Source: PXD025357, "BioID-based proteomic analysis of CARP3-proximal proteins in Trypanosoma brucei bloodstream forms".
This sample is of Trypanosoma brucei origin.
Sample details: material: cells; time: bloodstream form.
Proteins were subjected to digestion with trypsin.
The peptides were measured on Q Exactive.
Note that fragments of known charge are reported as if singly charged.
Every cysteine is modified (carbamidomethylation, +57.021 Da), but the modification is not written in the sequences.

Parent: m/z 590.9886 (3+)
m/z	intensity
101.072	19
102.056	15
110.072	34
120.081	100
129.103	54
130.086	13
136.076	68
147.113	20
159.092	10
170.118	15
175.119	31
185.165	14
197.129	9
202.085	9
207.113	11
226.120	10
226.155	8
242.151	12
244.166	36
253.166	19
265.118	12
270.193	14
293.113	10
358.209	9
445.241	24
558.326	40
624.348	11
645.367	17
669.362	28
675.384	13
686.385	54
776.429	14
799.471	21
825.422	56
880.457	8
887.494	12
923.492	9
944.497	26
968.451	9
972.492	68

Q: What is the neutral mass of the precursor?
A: Mass (neutral) 1769.944 Da, computed as (m/z − 1.00728) × 3.

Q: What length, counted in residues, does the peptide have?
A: 15 residues in total.

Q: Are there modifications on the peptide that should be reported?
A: The answer is no.

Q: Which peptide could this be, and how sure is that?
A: LRPQESNFLQLSNPK
Certainty: 0.99

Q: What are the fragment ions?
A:
* 101.072 = Imm-Q
* 102.056 = Imm-E
* 120.081 = Imm-F
* 129.103 = y1-H2O
* 130.086 = y1-NH3
* 147.113 = y1
* 175.119 = b3-H2O(2+)
* 226.120 = internal-PQ
* 226.155 = y2-H2O
* 242.151 = internal-LQ
* 244.166 = y2
* 253.166 = b2-NH3
* 270.193 = b2
* 358.209 = y3
* 445.241 = y4
* 558.326 = y5
* 624.348 = b5
* 669.362 = y6-NH3
* 686.385 = y6
* 799.471 = y7
* 825.422 = b7
* 944.497 = a8
* 972.492 = b8

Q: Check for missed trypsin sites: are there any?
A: None.